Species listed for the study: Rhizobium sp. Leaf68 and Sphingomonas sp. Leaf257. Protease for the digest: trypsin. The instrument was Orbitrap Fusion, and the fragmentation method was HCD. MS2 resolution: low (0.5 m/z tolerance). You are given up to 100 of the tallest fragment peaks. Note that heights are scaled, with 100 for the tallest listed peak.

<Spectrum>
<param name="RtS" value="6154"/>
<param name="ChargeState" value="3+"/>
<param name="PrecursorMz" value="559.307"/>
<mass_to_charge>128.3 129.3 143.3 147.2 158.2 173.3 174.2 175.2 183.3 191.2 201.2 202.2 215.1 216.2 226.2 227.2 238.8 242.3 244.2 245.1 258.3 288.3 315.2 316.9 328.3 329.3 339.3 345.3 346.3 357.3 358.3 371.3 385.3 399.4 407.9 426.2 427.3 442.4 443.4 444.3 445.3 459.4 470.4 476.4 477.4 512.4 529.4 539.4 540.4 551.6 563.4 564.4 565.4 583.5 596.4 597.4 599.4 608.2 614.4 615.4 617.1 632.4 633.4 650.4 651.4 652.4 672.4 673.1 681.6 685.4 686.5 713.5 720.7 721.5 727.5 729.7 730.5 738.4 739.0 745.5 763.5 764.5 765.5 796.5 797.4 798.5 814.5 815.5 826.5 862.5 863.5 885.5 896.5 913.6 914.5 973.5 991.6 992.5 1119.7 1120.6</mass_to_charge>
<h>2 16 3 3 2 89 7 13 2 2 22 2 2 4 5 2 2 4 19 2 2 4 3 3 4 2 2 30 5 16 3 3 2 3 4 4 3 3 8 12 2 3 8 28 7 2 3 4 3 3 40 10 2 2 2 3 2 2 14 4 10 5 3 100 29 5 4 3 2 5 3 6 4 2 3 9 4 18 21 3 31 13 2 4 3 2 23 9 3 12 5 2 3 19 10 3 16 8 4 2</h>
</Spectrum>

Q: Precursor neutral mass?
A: Computed: 1674.899 Da. Method: (m/z − 1.00728) × 3.

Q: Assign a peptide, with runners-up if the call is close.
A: SLNEIKEVLSSMGLR (0.99)

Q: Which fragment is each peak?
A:
m/z 175.2: y1
m/z 288.3: y2
m/z 345.3: y3
m/z 476.4: y4
m/z 563.4: y5
m/z 650.4: y6
m/z 763.5: y7
m/z 862.5: y8
m/z 991.6: y9
m/z 1119.7: y10
m/z 617.1: y11(2+)
m/z 681.6: y12(2+)
m/z 738.4: y13(2+)
m/z 201.2: b2
m/z 315.2: b3
m/z 444.3: b4
m/z 685.4: b6
m/z 814.5: b7
m/z 407.9: b7(2+)
m/z 913.6: b8
m/z 632.4: y6-H2O
m/z 539.4: b5-H2O
m/z 796.5: b7-H2O
m/z 173.3: a2
m/z 445.3: b4 isotope
m/z 477.4: y4 isotope
m/z 564.4: y5 isotope
m/z 651.4: y6 isotope
m/z 764.5: y7 isotope
m/z 815.5: b7 isotope
m/z 863.5: y8 isotope
m/z 914.5: b8 isotope
m/z 992.5: y9 isotope
m/z 1120.6: y10 isotope